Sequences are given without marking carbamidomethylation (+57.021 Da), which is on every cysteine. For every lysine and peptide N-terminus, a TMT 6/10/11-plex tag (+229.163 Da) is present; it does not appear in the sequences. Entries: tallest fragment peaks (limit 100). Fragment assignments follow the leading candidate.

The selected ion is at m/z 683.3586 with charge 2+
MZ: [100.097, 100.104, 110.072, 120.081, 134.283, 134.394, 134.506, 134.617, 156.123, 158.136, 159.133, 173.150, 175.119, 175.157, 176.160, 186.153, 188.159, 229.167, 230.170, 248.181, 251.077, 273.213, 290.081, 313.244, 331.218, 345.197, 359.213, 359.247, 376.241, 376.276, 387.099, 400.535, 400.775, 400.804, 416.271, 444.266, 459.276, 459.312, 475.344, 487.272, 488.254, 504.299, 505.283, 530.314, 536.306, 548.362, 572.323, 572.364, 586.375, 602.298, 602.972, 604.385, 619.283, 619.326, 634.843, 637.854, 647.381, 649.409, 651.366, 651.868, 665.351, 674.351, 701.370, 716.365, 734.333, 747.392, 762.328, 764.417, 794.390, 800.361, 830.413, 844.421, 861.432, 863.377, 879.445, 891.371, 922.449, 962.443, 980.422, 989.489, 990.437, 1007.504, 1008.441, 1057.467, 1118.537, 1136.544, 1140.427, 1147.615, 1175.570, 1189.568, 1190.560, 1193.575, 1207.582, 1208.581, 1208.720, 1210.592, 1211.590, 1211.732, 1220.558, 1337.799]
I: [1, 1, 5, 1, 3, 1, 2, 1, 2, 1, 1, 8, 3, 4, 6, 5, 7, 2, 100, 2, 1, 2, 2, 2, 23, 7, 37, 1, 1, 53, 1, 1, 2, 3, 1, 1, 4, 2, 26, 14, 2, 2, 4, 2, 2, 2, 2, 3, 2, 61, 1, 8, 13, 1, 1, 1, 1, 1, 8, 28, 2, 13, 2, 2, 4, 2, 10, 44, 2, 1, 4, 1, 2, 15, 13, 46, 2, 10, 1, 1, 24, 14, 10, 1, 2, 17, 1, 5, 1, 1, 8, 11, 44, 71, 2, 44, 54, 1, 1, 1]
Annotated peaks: cleaved tag = 230.170, internal CE = 290.081, a1 = 331.218, b1 = 359.213, y1-NH3 = 359.247, y1 = 376.276, a2 = 459.276, y2 = 475.344, b2 = 487.272, y3-H2O = 586.375, b3 = 602.298, y3 = 604.385, prec-H2O++ = 674.351, a4 = 734.333, y4-NH3 = 747.392, b4 = 762.328, y4 = 764.417, y5-H2O = 861.432, a5 = 863.377, y5 = 879.445, b5 = 891.371, a6 = 962.443, y6-H2O = 989.489, b6 = 990.437, y6 = 1007.504
Best hit: EQDCEVK [0.99]
Chemical formula: C51[13C]8H98N12[15N]2O20S
Precursor error: +1.1 ppm
Matched intensity: 54%
Bonds covered: 6 of 6
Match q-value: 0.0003
Protein: BTB domain and CNC homolog 1 (Bach1, A0ABK0LTU7)
Precursor neutral mass: 1364.703 Da

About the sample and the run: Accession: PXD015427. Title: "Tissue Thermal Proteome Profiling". Sample organism: Rattus norvegicus. Digestion: trypsin. Note that the data were acquired on Q Exactive with HCD fragmentation.